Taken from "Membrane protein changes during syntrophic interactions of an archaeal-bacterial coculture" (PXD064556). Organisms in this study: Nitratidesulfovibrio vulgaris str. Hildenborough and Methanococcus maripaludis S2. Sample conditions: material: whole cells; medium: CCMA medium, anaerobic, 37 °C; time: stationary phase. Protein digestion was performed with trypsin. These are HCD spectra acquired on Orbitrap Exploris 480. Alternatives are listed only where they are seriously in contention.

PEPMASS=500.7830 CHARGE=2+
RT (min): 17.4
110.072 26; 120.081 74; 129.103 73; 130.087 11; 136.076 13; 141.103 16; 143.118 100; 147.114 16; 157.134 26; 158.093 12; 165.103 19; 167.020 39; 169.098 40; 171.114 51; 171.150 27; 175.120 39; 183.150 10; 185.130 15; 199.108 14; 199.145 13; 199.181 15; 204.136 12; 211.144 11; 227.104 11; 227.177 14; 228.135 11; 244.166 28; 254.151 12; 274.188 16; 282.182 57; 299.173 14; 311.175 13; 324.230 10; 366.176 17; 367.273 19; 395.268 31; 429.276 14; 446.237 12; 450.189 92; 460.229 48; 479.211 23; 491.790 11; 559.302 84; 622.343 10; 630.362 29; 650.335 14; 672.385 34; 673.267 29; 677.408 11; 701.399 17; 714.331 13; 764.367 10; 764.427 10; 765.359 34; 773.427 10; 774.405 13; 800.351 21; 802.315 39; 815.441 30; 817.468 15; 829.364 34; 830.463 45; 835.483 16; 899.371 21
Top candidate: GIGTIVGNGGR 0.99
Mods: none
Chemical formula: C41H73N15O14
Calculated monoisotopic mass: 999.5461 Da
Bond coverage: 6 of 10
Source protein: Alcohol dehydrogenase, iron-containing (DVU_2396, Q729F5)
Measured neutral mass: 999.551 Da
Stretches of unproven order: G1-I2, G7-G10
Marked peaks:
  143.12 a2
  158.09 y1-NH3
  171.11 b2
  175.12 y1
  228.14 b3
  311.18 b4-H2O
  460.23 y5
  559.30 y6
  672.39 y7
  773.43 y8
  830.46 y9